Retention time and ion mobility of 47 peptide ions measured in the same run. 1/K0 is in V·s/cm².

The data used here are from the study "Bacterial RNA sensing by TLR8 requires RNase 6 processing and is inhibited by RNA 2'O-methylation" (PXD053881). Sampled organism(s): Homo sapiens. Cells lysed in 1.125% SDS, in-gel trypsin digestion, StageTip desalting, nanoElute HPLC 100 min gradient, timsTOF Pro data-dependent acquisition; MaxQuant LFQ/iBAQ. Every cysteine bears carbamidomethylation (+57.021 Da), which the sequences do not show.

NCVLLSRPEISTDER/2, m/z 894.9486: 41.9 min, 1/K0 1.147
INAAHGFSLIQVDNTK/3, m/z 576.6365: 52.5 min, 1/K0 0.820
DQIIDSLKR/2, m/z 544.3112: 30.5 min, 1/K0 0.886
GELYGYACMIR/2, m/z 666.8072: 59.4 min, 1/K0 0.953
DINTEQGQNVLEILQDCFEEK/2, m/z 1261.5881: 91.7 min, 1/K0 1.310
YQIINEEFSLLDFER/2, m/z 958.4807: 87.8 min, 1/K0 1.147
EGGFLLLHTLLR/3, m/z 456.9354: 80.3 min, 1/K0 0.809
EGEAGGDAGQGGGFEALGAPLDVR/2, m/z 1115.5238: 71.4 min, 1/K0 1.208
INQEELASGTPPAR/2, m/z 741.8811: 26.1 min, 1/K0 1.001
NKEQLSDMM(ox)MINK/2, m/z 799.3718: 44.3 min, 1/K0 1.029
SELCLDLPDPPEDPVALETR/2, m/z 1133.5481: 82.5 min, 1/K0 1.232
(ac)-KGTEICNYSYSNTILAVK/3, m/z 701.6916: 39.7 min, 1/K0 0.917
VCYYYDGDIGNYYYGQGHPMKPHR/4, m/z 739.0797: 49.0 min, 1/K0 0.919
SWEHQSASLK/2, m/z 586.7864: 11.5 min, 1/K0 0.926
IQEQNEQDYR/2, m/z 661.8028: 8.7 min, 1/K0 0.942
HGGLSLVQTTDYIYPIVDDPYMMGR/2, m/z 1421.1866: 85.7 min, 1/K0 1.398
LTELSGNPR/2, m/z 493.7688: 13.2 min, 1/K0 0.854
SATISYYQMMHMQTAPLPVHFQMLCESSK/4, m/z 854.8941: 82.5 min, 1/K0 0.896
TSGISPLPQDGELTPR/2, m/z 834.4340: 53.3 min, 1/K0 1.058
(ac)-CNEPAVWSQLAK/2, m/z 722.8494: 69.2 min, 1/K0 0.980
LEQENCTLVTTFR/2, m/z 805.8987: 50.3 min, 1/K0 1.042
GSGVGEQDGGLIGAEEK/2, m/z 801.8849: 31.4 min, 1/K0 1.015
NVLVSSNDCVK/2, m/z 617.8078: 19.8 min, 1/K0 0.950
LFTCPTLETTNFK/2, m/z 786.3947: 64.1 min, 1/K0 1.023
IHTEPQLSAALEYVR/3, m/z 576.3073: 62.3 min, 1/K0 0.822
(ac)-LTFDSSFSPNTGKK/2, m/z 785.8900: 53.2 min, 1/K0 1.047
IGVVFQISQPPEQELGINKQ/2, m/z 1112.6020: 77.1 min, 1/K0 1.253
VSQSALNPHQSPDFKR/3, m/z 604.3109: 18.5 min, 1/K0 0.851
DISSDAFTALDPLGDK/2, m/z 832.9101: 83.7 min, 1/K0 1.067
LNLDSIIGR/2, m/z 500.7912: 67.8 min, 1/K0 0.843
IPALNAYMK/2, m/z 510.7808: 50.5 min, 1/K0 0.847
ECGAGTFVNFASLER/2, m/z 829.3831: 71.5 min, 1/K0 1.071
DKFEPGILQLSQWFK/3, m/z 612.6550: 87.9 min, 1/K0 0.807
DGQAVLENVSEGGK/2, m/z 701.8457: 34.7 min, 1/K0 0.985
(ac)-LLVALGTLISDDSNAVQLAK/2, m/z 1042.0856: 95.3 min, 1/K0 1.337
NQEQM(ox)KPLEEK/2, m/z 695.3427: 6.1 min, 1/K0 0.954
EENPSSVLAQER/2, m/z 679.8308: 30.5 min, 1/K0 0.970
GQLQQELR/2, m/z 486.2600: 15.0 min, 1/K0 0.816
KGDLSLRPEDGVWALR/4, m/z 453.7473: 58.4 min, 1/K0 0.784
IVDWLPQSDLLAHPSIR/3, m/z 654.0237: 77.6 min, 1/K0 0.894
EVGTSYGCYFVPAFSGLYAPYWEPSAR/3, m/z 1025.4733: 91.0 min, 1/K0 1.005
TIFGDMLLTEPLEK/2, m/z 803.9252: 85.0 min, 1/K0 1.063
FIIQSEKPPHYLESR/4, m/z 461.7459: 40.6 min, 1/K0 0.807
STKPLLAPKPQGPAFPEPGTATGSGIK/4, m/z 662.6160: 48.7 min, 1/K0 0.990
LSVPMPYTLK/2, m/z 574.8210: 67.1 min, 1/K0 0.903
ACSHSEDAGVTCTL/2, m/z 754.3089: 23.2 min, 1/K0 0.980
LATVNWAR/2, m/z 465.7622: 33.2 min, 1/K0 0.825